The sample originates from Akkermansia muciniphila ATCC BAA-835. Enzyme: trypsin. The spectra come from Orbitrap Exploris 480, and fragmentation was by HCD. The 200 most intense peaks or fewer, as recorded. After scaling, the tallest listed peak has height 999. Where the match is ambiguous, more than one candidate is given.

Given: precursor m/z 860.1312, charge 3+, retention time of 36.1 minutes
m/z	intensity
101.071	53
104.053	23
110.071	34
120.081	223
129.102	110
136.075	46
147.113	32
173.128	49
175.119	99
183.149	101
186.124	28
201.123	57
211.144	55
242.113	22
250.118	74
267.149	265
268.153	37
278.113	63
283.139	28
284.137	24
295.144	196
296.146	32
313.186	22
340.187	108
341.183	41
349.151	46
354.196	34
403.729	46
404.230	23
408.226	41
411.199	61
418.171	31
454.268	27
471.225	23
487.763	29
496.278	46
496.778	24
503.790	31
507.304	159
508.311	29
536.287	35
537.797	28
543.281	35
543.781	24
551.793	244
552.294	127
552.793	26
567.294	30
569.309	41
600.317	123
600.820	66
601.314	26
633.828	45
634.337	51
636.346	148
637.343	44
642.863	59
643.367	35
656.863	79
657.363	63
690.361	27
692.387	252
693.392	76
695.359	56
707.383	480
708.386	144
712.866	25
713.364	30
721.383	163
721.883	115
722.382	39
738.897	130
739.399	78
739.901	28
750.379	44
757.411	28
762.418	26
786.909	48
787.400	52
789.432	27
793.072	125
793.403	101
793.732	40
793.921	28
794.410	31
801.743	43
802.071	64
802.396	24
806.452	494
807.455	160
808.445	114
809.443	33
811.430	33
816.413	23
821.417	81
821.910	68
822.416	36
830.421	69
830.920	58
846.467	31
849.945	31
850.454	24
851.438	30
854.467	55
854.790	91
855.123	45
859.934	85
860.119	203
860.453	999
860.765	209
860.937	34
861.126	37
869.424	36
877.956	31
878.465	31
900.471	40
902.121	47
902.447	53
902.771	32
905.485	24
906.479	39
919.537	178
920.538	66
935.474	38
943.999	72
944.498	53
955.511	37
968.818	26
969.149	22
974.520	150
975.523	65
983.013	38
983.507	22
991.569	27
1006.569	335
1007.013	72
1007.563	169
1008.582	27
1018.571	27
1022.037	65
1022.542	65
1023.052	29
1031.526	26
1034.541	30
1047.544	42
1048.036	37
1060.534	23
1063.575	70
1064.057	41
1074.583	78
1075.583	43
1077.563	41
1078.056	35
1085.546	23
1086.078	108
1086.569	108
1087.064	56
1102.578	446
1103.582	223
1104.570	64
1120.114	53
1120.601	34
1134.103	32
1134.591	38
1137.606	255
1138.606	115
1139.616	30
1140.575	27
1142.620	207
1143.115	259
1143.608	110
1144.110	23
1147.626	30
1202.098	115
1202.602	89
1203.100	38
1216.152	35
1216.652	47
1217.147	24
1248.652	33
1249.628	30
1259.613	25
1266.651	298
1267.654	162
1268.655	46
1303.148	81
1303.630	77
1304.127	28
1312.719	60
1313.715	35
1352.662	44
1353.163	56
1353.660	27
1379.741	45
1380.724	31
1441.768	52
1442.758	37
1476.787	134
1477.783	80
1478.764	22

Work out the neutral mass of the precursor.
Applying (m/z − 1.00728) × 3 yields 2577.372 Da.

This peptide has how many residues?
Length: 22 residues.

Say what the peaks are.
175.119 [y1]; 507.304 [y4]; 636.346 [y5]; 707.383 [y6]; 354.196 [y6 2+]; 806.452 [y7]; 403.729 [y7 2+]; 919.537 [y8]; 1006.569 [y9]; 503.790 [y9 2+]; 1137.606 [y10]; 569.309 [y10 2+]; 1266.651 [y11]; 633.828 [y11 2+]; 1379.741 [y12]; 1476.787 [y13]; 738.897 [y13 2+]; 943.999 [y17 2+]; 1022.037 [y18 2+]; 1086.078 [y19 2+]; 1142.620 [y20 2+]; 1216.152 [y21 2+]; 295.144 [b2]; 408.226 [b3]; 536.287 [b4]; 692.387 [b5]; 789.432 [b6]; 846.467 [b7]; 974.520 [b8]; 487.763 [b8 2+]; 1102.578 [b9]; 551.793 [b9 2+]; 600.317 [b10 2+]; 1312.719 [b11]; 656.863 [b11 2+]; 1441.768 [b12]; 721.383 [b12 2+]; 786.909 [b13 2+]; 830.421 [b14 2+]; 1248.652 [y11-H2O]; 1249.628 [y11-NH3]; 793.921 [y14-H2O 2+]; 935.474 [y17-NH3 2+]; 1077.563 [y19-NH3 2+]; 1134.103 [y20-NH3 2+]; 1085.546 [b9-NH3]; 543.281 [b9-NH3 2+]; 712.866 [b12-NH3 2+]; 821.417 [b14-H2O 2+]; 877.956 [b15-H2O 2+]; 267.149 [a2]; 1074.583 [a9]; 173.128 [internal SL-CO]; 183.149 [internal PI-CO]; 201.123 [internal SL]; 211.144 [internal PI]; 283.139 [internal PGQ]; 340.187 [internal PIE]; 411.199 [internal PGQQ]; 471.225 [internal PIEM]; 101.071 [immonium Q]; 104.053 [immonium M]; 120.081 [immonium F]; 268.153 [a2 isotope]; 296.146 [b2 isotope]; 404.230 [y7 2+ isotope]; 508.311 [y4 isotope]; 543.781 [b9-NH3 2+ isotope]; 552.294 [b9 2+ isotope]; 552.793 [b9 2+ 2nd isotope]; 600.820 [b10 2+ isotope]; 657.363 [b11 2+ isotope]; 693.392 [b5 isotope]; 708.386 [y6 isotope]; 713.364 [b12-NH3 2+ isotope]; 721.883 [b12 2+ isotope]; 722.382 [b12 2+ 2nd isotope]; 739.399 [y13 2+ isotope]; 739.901 [y13 2+ 2nd isotope]; 807.455 [y7 isotope]; 830.920 [b14 2+ isotope]; 878.465 [b15-H2O 2+ isotope]; 920.538 [y8 isotope]; 944.498 [y17 2+ isotope]; 975.523 [b8 isotope]; 1007.563 [y9 isotope]; 1022.542 [y18 2+ isotope]; 1023.052 [y18 2+ 2nd isotope]; 1075.583 [a9 isotope]; 1078.056 [y19-NH3 2+ isotope]; 1103.582 [b9 isotope]; 1138.606 [y10 isotope]; 1139.616 [y10 2nd isotope]; 1143.115 [y20 2+ isotope]; 1143.608 [y20 2+ 2nd isotope]; 1144.110 [y20 2+ 3rd isotope]; 1216.652 [y21 2+ isotope]; 1217.147 [y21 2+ 2nd isotope]; 1267.654 [y11 isotope]; 1268.655 [y11 2nd isotope]; 1313.715 [b11 isotope]; 1477.783 [y13 isotope]

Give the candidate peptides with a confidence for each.
1. FFLQRPGQQPIEMSLVAEGFKR - 0.90

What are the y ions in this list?
y1, y4, y5, y6, y7, y8, y9, y10, y11, y12, y13, y17, y18, y19, y20 and y21.